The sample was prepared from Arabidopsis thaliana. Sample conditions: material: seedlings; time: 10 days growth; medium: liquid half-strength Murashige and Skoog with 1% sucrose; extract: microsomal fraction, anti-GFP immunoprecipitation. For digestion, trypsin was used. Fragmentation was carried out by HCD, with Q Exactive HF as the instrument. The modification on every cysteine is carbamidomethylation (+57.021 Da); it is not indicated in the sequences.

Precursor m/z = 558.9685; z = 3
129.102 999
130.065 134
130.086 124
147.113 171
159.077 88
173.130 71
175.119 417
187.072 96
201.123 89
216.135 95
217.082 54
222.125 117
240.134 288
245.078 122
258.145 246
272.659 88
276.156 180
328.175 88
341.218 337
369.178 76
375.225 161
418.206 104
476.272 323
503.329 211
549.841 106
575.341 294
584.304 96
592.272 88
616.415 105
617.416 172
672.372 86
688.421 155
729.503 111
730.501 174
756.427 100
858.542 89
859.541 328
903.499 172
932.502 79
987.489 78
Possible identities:
  KKTDAQADEIVTVEK (0.99)
Calculated mass: 1673.8836 Da
Precursor error: +0.1 ppm
Matched intensity: 57%
Bond coverage: 10 of 14
Precursor neutral mass: 1673.884 Da
Stretches of unproven order: T3-A5, D8-E9
Ion assignments: b2²⁺ = 129.102, b3-NH3 = 341.218, y4 = 476.272, y5 = 575.341, y2-H2O = 258.145, y2 = 276.156, y1 = 147.113, y3 = 375.225, y6 = 688.421, y1-NH3 = 130.086, DE internal = 245.078, DA internal = 187.072, VT internal = 201.123, b6-NH3²⁺ = 328.175, DA-CO internal = 159.077, b5²⁺ = 272.659, b6 = 672.372, y8 = 932.502, b9 = 987.489, VT-CO internal = 173.130, TD internal = 217.082